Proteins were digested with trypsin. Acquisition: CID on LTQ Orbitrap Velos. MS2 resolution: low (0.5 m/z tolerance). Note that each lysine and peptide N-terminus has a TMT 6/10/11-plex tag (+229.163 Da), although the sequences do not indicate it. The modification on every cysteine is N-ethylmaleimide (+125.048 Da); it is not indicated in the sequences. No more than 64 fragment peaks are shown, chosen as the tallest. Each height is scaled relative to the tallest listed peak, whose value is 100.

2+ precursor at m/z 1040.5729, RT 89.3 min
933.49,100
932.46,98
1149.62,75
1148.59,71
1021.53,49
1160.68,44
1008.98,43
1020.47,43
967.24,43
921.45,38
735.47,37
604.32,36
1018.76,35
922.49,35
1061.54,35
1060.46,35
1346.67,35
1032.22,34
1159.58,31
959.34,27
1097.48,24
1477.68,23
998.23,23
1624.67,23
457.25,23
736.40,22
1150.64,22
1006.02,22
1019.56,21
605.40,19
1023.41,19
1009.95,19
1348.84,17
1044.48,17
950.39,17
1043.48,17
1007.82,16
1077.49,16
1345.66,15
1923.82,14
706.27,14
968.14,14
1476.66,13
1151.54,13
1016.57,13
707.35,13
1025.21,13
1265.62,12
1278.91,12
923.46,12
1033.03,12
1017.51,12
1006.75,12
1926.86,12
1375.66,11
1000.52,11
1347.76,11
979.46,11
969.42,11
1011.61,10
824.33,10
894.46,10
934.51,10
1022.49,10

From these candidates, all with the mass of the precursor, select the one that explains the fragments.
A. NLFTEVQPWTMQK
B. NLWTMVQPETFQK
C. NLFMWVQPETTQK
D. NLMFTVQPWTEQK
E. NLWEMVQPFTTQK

Choice C, NLFMWVQPETTQK.

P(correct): 99%
Fragment assignments: 706.27 is y4, 932.46 is y6, 1060.46 is y7, 1159.58 is y8, 1345.66 is y9, 1476.66 is y10, 457.25 is b2, 604.32 is b3, 735.47 is b4, 921.45 is b5, 1020.47 is b6, 1148.59 is b7, 1043.48 is y7-NH3, 736.40 is b4 iso1